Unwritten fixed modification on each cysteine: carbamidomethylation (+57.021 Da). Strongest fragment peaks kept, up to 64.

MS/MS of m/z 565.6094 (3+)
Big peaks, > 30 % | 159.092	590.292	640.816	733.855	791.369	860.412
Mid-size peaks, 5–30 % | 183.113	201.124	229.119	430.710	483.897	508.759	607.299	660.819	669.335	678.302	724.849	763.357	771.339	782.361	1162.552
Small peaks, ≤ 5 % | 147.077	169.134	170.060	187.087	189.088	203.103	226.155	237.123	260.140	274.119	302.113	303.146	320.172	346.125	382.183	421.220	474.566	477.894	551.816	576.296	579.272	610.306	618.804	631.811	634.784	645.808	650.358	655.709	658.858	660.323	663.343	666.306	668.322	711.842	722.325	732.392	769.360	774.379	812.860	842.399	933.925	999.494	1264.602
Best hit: IDWTYRPPSSSRTE 0.99
PTMs: none
Elemental formula: C74H111N21O25
Calculated mass: 1693.8060 Da
Error: +0.2 ppm
Backbone bonds with an ion: 11 of 13
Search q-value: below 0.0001
Protein's organism: Mus musculus
Observed mass: 1693.806 Da
Residues whose order the peaks leave open: R12-T13
Annotation: y12++ (733.855), y13++ (791.369), y11++ (640.816), imm W (159.092), y8 (860.412), y10++ (590.292), a2 (201.124), b2 (229.119), y12-H2O++ (724.849), y8++ (430.710), internal WTYR (607.299), y9++ (508.759), y7 (763.357), y13-H2O++ (782.361), y10-NH3 (1162.552), internal TYR (421.220), y11-H2O++ (631.811), internal DW-CO (274.119), internal DW (302.113), b13++ (774.379), y9-NH3 (999.494), internal YR (320.172), y8-H2O (842.399), b11++ (645.808), y5 (579.272), y6 (666.306), y7++ (382.183)

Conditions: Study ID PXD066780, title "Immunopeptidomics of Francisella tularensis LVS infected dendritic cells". Peptides analyzed as is, no protease digest. Instrument = Q Exactive.